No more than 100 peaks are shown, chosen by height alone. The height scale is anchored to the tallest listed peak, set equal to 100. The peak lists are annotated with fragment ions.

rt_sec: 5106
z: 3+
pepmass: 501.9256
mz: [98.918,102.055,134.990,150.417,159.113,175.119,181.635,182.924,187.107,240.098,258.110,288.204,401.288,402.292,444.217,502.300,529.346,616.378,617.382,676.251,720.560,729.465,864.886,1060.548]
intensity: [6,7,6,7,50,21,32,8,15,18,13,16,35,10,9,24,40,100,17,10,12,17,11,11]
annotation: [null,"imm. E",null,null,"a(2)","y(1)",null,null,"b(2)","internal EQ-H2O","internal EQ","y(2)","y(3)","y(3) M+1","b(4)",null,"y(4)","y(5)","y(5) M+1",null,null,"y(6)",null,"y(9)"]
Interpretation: SVEQSDELSQLLR
Conf.: 0.99
Other contenders: none
Calculated monoisotopic mass: 1502.7577 Da; Intensity explained: 76%; Bond coverage: 8 of 12; Measured neutral mass: 1502.755 Da; Residues the ladder does not order: S1-V2, E3-Q4, S5-E7

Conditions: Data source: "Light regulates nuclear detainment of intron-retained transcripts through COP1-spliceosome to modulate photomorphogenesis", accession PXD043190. The sample is from Arabidopsis thaliana. The study asks how light and the E3 ligase COP1 control intron retention and nuclear detainment of intron-retained transcripts through the spliceosome during Arabidopsis seedling photomorphogenesis. For this proteomics part, tagged dominant cop1-6 suppressor proteins (DCS1–DCS6) were immunoprecipitated from overexpression lines, and co-purified proteins were identified to define the DCS interactomes and their links to the spliceosome. Conditions of this sample: genotype: DCS2 overexpression (YFP tag); treatment: immunoprecipitation bait DCS2 (YFP tag). Proteins were cut into peptides with trypsin. Peptides were fragmented with HCD and the spectra were recorded on Orbitrap Fusion.